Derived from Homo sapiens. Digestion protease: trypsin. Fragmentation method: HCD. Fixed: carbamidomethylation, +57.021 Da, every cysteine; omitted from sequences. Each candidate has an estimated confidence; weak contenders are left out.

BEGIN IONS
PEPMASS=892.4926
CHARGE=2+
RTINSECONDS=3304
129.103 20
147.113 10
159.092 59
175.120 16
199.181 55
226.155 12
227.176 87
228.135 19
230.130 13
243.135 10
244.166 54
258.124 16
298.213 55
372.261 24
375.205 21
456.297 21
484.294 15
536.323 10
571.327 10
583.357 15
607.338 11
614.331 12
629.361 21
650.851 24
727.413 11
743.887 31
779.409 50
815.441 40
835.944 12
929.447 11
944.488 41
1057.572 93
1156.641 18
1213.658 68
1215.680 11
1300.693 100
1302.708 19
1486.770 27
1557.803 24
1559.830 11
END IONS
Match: LLAWSGVLEWQEKPK (prob. 99%)
PTMs: none | Calculated mass: 1782.9669 Da | Intensity explained: 88% | Backbone bonds with an ion: 13 of 14 | Source protein: Mediator of RNA polymerase II transcription subunit 25 (MED25, Q71SY5) | Location: 399-413 | Protein's organism: Homo sapiens | Neutral mass: 1782.971 Da
Identified fragments:
  129.10 y1-H2O
  147.11 y1
  159.09 imm(W)
  199.18 a2
  226.16 y2-H2O
  227.18 b2
  230.13 int(AW-CO)
  243.14 int(LE)
  244.17 y2
  258.12 int(AW)
  298.21 b3
  372.26 y3
  456.30 a4
  484.29 b4
  571.33 b5
  607.34 y10^2+
  629.36 y5
  650.85 y11^2+
  727.41 b7
  743.89 y12^2+
  779.41 y13^2+
  815.44 y6
  835.94 y14^2+
  944.49 y7
  1057.57 y8
  1156.64 y9
  1213.66 y10
  1300.69 y11
  1486.77 y12
  1557.80 y13